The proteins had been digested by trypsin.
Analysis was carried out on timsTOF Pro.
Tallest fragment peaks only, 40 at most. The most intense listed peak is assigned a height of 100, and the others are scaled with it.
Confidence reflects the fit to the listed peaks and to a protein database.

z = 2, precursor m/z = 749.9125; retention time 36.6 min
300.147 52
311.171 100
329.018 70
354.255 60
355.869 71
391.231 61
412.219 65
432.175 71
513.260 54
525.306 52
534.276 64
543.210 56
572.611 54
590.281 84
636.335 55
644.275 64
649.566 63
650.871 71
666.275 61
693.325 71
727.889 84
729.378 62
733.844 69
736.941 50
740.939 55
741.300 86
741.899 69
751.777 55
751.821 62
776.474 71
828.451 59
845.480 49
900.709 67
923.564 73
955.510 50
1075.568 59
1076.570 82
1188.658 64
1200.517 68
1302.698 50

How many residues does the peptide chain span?
A total of 13 residues.

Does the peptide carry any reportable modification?
Modifications to report: none.

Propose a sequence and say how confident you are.
PVNLTEVTTLQQR - 0.99

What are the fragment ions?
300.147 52 none
311.171 100 b3
329.018 70 none
354.255 60 none
355.869 71 none
391.231 61 none
412.219 65 none
432.175 71 none
513.260 54 none
525.306 52 b5
534.276 64 none
543.210 56 none
572.611 54 none
590.281 84 none
636.335 55 b6-H2O
644.275 64 none
649.566 63 none
650.871 71 none
666.275 61 none
693.325 71 none
727.889 84 none
729.378 62 none
733.844 69 none
736.941 50 none
740.939 55 none
741.300 86 none
741.899 69 none
751.777 55 none
751.821 62 none
776.474 71 none
828.451 59 y7-NH3
845.480 49 y7
900.709 67 none
923.564 73 none
955.510 50 b9
1075.568 59 y9
1076.570 82 none
1188.658 64 y10
1200.517 68 none
1302.698 50 y11

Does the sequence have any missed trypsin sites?
No site was missed.

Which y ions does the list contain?
y7, y9, y10 and y11.